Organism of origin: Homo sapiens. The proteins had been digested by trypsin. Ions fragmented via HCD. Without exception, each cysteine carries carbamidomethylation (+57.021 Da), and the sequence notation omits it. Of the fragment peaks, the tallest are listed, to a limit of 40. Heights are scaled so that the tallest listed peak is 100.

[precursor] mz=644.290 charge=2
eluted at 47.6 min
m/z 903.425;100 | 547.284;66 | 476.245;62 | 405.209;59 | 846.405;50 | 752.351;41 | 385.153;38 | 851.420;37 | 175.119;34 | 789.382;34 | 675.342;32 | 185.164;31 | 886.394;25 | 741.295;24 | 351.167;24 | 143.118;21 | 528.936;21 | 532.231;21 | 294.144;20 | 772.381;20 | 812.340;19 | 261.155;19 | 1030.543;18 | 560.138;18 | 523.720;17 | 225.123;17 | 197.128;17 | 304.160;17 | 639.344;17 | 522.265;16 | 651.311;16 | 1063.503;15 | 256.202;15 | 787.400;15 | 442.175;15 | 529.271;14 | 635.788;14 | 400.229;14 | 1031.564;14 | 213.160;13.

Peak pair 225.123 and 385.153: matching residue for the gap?
The spacing comes out at 160.030. That corresponds to cysteine (C) with carbamidomethylation, residue mass 160.031.

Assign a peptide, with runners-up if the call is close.
[-17.0265]-QLCGGNQAATER
Posterior probability: 99%

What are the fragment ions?
175.119 -> y1, 197.128 -> a2, 225.123 -> b2, 304.160 -> y2, 385.153 -> b3, 405.209 -> y3, 442.175 -> b4, 476.245 -> y4, 523.720 -> y10-NH3++, 529.271 -> y5-H2O, 532.231 -> y10++, 547.284 -> y5, 675.342 -> y6, 741.295 -> b7, 789.382 -> y7, 812.340 -> b8, 846.405 -> y8, 886.394 -> y9-NH3, 903.425 -> y9

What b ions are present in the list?
b2, b3, b4, b7 and b8.

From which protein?
Ran-binding protein 10 (RANBP10, Q6VN20), residues 499 to 510.

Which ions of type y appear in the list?
y1, y2, y3, y4, y5, y6, y7, y8, y9 and y10.

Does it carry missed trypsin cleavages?
No missed cleavages.